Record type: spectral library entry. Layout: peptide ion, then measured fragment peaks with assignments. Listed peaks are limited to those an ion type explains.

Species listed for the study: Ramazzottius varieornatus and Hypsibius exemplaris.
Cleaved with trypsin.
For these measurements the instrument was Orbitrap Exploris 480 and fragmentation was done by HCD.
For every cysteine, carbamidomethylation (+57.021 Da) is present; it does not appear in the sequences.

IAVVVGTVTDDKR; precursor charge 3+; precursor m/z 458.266
143.118 20 int AV-28
143.597 3 y2-17^2
157.097 2 int VG
157.134 54 a2
159.077 3 int GT
171.113 23 int AV
171.149 74 int VV-28
173.129 5 int TV-28
175.119 14 y1
185.128 59 b2
199.144 48 int VV
201.124 2 int TV
209.623 2 y3^2
240.135 8 int VGT-18
256.165 4 int VVG
258.145 6 int VGT
270.182 23 int AVV
284.198 14 b3
298.210 2 int VVV
303.214 49 y2
317.662 3 y5^2
355.271 3 a4
357.213 4 int VVGT
367.196 6 y6^2
369.252 2 int AVVV
383.265 4 b4
408.712 3 y7-18^2
417.724 7 y7^2
418.242 11 y3
437.227 8 y8-18^2
446.231 25 y8^2
486.760 14 y9-18^2
495.765 35 y9^2
533.266 11 y4
536.295 4 y10-18^2
545.300 14 y10^2
594.830 3 y11^2
621.353 2 y12-18^2
630.353 3 y12^2
634.315 50 y5
733.385 27 y6
834.429 17 y7
873.443 8 y8-18
874.435 6 y8-17
891.453 100 y8
972.519 6 y9-18
973.503 4 y9-17
990.522 57 y9
1089.588 10 y10
Assignment confidence: 0.99

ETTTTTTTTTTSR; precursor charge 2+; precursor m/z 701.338
203.103 24 a2
213.087 21 b2-18
231.098 13 b2
314.135 25 b3-18
363.200 6 y3
415.184 13 b4-18
464.248 11 y4
565.296 20 y5
666.343 42 y6
767.391 73 y7
850.430 7 y8-18
868.437 100 y8
969.487 83 y9
1052.519 6 y10-18
1070.540 50 y10
1171.575 34 y11
Assignment confidence: 0.99